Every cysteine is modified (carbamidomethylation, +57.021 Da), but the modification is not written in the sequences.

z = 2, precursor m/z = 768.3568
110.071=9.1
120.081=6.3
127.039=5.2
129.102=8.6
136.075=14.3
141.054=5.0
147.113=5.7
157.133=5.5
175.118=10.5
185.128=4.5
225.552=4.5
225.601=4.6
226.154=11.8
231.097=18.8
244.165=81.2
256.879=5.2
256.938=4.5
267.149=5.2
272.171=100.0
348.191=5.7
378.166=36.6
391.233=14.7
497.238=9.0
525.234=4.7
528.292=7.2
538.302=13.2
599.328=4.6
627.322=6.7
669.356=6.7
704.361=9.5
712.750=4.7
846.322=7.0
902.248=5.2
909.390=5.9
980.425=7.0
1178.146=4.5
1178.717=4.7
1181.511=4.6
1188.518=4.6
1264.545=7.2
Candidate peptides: {"AIYAHASQFCDPR": "very high"}
Modifications: only the fixed ones
Formula: C67H98N20O20S
Theoretical neutral mass: 1534.6987 Da
Matched intensity: 40%
Protein match: Pre-mRNA-splicing factor SYF1 (A0A0F7SJC8)
Position in protein: 877-889
Species: Phaffia rhodozyma
Order not fixed by the main ion series: A1-I2, A4-H5, S7-D11
Ion assignments:
110.071: imm(H)
120.081: imm(F)
136.075: imm(Y)
157.133: a2
175.118: y1
185.128: b2
272.171: y2
348.191: b3
599.328: a6
627.322: b6
909.390: y7
980.425: y8
1188.518: y10
1264.545: b11

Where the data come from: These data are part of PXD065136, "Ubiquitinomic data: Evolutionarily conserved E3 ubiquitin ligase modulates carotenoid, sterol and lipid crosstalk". The sample was sourced from Phaffia rhodozyma. Conditions of this sample: strain: CBS 6938; material: cells; time: 12 h culture; extract: K-ε-GG ubiquitin remnant peptide enrichment. Digestion: trypsin. Tandem mass spectra were obtained on Q Exactive HF-X by means of HCD fragmentation.